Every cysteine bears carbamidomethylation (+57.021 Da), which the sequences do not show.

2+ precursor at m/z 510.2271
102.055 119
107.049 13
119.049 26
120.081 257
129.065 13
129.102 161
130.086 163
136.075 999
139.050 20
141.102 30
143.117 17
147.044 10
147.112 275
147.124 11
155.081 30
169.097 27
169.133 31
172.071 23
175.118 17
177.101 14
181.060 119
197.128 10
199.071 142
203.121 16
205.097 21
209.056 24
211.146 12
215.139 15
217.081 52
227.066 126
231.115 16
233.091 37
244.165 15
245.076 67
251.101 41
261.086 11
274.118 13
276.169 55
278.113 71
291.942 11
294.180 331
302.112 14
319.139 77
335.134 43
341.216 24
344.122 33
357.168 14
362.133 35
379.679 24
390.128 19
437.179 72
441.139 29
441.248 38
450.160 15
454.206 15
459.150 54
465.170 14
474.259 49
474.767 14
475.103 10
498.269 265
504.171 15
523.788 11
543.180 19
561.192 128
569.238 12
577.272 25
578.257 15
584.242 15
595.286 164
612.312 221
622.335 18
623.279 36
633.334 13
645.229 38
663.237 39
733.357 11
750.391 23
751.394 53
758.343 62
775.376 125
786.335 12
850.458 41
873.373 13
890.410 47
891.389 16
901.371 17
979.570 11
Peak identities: 102.055 [a1], 120.081 [imm F], 129.102 [y1-H2O], 130.086 [y1-NH3], 136.075 [imm Y], 147.112 [y1], 172.071 [internal-NG], 177.101 [internal-GF-CO], 205.097 [internal-GF], 217.081 [a2], 227.066 [b2-H2O], 245.076 [b2], 276.169 [y2-H2O], 278.113 [internal-YN], 294.180 [y2], 319.139 [internal-NGF], 335.134 [internal-YNG], 379.679 [y6-NH3++], 390.128 [b3-H2O], 441.248 [y3], 450.160 [internal-DYNG], 498.269 [y4], 504.171 [b4-H2O], 561.192 [b5-H2O], 595.286 [y5-NH3], 612.312 [y5], 758.343 [y6-NH3], 775.376 [y6], 873.373 [y7-NH3]
Match: EDYNGFFK
Chance of being right: 99%
Modifications: none
Calculated monoisotopic mass: 1018.4396 Da
Intensity explained: 71%
Neutral mass: 1018.440 Da
Order not shown by the fragments: E1-D2

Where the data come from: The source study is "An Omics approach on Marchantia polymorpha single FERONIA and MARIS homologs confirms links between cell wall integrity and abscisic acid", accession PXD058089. Sampled organism(s): Marchantia polymorpha. The sample: run type: fraction series; material: thallus with rhizoids; pooled conditions: Tak-1, Tak-2, Mpfer-1, Mpmri-1; extract: strong cation exchange fractionation; fraction: SCX fraction 6. The digest was prepared with trypsin. Fragment spectra were generated by HCD and measured on Q Exactive Plus.